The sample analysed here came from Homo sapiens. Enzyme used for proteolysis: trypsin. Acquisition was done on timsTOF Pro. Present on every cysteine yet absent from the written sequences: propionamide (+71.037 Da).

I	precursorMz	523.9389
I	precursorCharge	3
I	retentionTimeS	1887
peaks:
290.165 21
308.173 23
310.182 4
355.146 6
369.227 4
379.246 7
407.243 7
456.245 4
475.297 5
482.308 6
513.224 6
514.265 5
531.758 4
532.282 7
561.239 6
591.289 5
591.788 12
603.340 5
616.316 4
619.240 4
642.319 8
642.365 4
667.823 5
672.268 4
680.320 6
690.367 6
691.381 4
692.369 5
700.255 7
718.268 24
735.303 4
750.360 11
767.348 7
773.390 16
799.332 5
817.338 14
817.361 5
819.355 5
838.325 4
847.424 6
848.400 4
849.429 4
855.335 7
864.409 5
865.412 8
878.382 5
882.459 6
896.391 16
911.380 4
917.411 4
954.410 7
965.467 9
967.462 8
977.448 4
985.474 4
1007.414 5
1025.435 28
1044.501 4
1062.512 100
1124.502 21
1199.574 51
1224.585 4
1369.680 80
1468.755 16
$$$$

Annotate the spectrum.
603.340  y5
690.367  y6
864.409  y7
965.467  y8
1062.512  y9
531.758  y9^2
1199.574  y10
1369.680  y12
1468.755  y13
967.462  b9
1044.501  y9-18
591.289  y10-18^2
591.788  y10-17^2
308.173  internal GIH
407.243  internal VGIH
718.268  internal PTCSEE

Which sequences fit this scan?
TVGIHPTCSEEVVK (confidence 99%)

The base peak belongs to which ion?
You are looking at y9 at m/z 1062.512, which corresponds to the last 9 residues (PTCSEEVVK), charge 1+.